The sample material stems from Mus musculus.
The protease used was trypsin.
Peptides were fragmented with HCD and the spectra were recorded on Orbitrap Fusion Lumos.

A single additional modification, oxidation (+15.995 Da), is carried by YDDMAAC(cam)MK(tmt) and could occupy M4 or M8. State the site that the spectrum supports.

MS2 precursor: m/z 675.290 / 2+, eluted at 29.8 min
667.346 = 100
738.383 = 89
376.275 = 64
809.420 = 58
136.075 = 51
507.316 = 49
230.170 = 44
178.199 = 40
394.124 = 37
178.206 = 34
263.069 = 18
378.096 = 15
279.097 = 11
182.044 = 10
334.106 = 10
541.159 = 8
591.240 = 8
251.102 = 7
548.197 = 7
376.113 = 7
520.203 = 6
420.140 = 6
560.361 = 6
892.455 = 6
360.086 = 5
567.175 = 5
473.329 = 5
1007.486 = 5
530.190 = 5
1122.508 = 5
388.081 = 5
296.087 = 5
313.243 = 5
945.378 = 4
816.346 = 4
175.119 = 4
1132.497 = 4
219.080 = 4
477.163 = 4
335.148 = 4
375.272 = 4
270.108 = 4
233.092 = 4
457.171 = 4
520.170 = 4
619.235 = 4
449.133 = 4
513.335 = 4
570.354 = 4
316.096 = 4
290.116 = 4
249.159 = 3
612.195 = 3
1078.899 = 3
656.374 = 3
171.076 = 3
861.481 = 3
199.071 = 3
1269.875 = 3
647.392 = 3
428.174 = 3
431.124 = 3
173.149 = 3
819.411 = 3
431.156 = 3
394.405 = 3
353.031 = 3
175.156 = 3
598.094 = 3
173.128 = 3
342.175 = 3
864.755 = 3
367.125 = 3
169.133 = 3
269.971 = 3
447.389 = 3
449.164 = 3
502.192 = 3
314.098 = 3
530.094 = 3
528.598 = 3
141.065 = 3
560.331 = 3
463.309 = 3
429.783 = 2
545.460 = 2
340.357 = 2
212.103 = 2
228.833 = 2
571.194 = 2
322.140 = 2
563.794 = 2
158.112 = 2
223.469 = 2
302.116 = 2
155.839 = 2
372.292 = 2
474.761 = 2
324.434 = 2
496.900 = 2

Modification site M4, peptide YDDM(ox)AAC(cam)MK(tmt). Placement on M4 fits y(3) at 667.346, y(4) at 738.383 and y(5) at 809.420; placement on M8 does not.

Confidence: 0.99
Peaks accounted for: 376.28 (y(1) +K(tmt)); 507.32 (y(2) +M); 667.35 (y(3) +C(cam)); 738.38 (y(4) +A); 809.42 (y(5) +A); 279.10 (b(2) +YD); 394.12 (b(3) +D); 541.16 (b(4) +M(ox)); 612.20 (b(5) +A); 892.46 (y(6)-CH4SO); 1007.49 (y(7)-CH4SO); 1122.51 (y(8)-CH4SO); 376.11 (b(3)-H2O); 477.16 (b(4)-CH4SO); 548.20 (b(5)-CH4SO); 619.24 (b(6)-CH4SO); 251.10 (a(2)); 219.08 (internal M(ox)A); 263.07 (internal DM(ox)); 290.12 (internal M(ox)AA); 334.11 (internal DM(ox)A); 378.10 (internal DDM(ox)); 449.13 (internal DDM(ox)A); 136.08 (Imm-Y); 230.17 (tag ion)